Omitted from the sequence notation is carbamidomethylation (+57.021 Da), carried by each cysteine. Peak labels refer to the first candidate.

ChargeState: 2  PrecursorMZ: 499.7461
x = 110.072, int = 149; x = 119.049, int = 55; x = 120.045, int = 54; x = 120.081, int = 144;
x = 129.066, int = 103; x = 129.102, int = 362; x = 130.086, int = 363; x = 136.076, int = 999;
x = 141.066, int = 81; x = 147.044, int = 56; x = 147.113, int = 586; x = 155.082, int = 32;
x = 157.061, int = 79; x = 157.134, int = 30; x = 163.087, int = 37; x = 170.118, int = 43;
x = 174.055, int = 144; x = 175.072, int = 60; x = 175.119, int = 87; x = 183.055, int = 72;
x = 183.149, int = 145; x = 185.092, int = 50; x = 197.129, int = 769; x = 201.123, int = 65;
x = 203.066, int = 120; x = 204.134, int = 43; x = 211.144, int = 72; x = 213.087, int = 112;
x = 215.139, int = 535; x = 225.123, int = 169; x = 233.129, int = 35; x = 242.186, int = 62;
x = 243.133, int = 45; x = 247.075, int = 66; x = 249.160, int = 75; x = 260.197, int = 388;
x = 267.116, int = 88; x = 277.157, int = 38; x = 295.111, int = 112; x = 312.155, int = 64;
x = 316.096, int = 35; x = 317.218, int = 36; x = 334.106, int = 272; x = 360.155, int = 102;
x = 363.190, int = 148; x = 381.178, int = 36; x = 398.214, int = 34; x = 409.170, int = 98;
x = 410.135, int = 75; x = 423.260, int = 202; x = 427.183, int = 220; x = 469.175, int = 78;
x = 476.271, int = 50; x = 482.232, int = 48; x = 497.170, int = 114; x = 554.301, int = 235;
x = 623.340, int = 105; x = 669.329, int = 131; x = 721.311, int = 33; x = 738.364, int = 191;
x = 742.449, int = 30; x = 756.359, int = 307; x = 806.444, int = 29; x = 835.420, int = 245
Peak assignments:
y1	147.113
y2	260.197
y3	423.260
y4	554.301
y5	669.329
y6	756.359
b2	243.133
y1-18	129.102
y1-17	130.086
y2-18	242.186
b2-18	225.123
b3-18	312.155
b4-18	427.183
a2	215.139
internal SD-28	175.072
internal LS	201.123
internal SD	203.066
internal DM	247.075
internal YL-28	249.160
internal MY-28	267.116
internal YL	277.157
internal MY	295.111
internal SDM-18	316.096
internal SDM	334.106
internal DMY	410.135
internal SDMY	497.170
imm Y	136.076
Interpretation: ELSDMYLK [tentative]; EISDMYLK [tentative]
The sequence fits with Ile and with Leu.
Neutral mass: 997.478 Da

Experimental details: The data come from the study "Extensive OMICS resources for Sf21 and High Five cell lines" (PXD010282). The study's record names Spodoptera frugiperda and Trichoplusia ni. Sample details: strain: Sf21; material: cells; extract: tryptic peptides, high pH reversed-phase prefractionated; method: MaxQuant Andromeda peak list, HCD FTMS. Digestion was done with trypsin. These are deconvoluted peaks, so an ion of higher charge, the precursor included, can appear at its 1+ m/z.